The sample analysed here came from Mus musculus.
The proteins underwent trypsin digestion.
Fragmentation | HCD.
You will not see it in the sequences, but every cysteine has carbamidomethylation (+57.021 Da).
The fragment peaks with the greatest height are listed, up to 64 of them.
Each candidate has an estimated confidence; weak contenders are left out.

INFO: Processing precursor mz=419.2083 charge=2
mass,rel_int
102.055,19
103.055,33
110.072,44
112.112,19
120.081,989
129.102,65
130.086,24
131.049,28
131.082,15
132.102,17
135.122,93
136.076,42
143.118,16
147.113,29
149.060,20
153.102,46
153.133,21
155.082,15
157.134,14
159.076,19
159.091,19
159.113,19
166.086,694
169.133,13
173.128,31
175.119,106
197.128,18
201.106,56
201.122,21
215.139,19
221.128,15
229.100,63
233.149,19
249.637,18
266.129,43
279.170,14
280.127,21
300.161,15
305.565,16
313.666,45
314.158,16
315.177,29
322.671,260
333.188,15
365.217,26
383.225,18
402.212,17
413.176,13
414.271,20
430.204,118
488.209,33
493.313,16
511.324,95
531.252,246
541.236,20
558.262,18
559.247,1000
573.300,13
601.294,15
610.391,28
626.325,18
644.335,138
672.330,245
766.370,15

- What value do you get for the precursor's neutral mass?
  Computed: 836.402 Da. Method: (m/z − 1.00728) × 2.

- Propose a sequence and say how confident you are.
  ASRDEIF, probability 98%

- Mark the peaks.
  559.25 -> b5 | 120.08 -> F immonium | 166.09 -> y1 | 531.25 -> a5 | 672.33 -> b6 | 644.34 -> a6 | 430.20 -> b4 | 488.21 -> internal-SRDE | 315.18 -> b3 | 280.13 -> b5²⁺ | 541.24 -> b5-H2O | 159.08 -> b2 | 102.06 -> E immonium | 402.21 -> a4 | 131.08 -> a2 | 766.37 -> y6 | 279.17 -> y2 | 413.18 -> b4-NH3

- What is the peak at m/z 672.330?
  At m/z 672.330 the ion is b6, which denotes the first 6 residues (ASRDEI), charge 1+.

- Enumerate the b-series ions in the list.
  b2, b3, b4, b5 and b6.

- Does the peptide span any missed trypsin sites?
  Cleavage did not occur after R3; the total is 1.